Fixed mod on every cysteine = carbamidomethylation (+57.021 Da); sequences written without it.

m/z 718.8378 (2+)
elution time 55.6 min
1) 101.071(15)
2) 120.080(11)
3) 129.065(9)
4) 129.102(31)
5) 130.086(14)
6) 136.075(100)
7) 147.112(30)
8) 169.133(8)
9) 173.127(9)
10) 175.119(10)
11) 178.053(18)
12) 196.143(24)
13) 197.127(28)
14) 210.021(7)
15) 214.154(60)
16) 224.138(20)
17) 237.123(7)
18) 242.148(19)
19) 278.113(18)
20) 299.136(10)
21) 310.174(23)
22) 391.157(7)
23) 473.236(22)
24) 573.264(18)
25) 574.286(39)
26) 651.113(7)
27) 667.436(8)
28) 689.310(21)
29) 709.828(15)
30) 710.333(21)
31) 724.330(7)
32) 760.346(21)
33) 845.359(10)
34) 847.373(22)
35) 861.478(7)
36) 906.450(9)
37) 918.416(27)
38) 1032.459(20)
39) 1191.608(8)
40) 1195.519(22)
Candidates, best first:
1. QLYNASADTYYK (0.99)
Mods: none
Molecular formula: C65H93N15O22
Theoretical neutral mass: 1435.6620 Da
Precursor mass error: -0.6 ppm
Explained intensity: 74%
Peak assignments:
Imm-Y	136.08
a2	214.15
y4	574.29
y1-H2O	129.10
y1	147.11
y8	918.42
y2	310.17
y3	473.24
y7	847.37
y10	1195.52
parent-H2O(2+)+i	710.33
y6	760.35
y5	689.31
y9	1032.46
b2-H2O	224.14
b2	242.15
b5-NH3	573.26
internal YN	278.11
parent-H2O(2+)	709.83
a1	101.07
y1-NH3	130.09

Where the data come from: Sample details: organism: bacterioplankton community (unclassified bacteria); material: seawater, 0.2-3 µm filter fraction (free-living bacteria); setting: coastal North Sea, 1 m depth, spring phytoplankton bloom; time: sampling day 7; time of day: 9 pm (late); fraction: gel slice 19. For digestion, trypsin was used. Fragmentation: HCD; instrument: Q Exactive.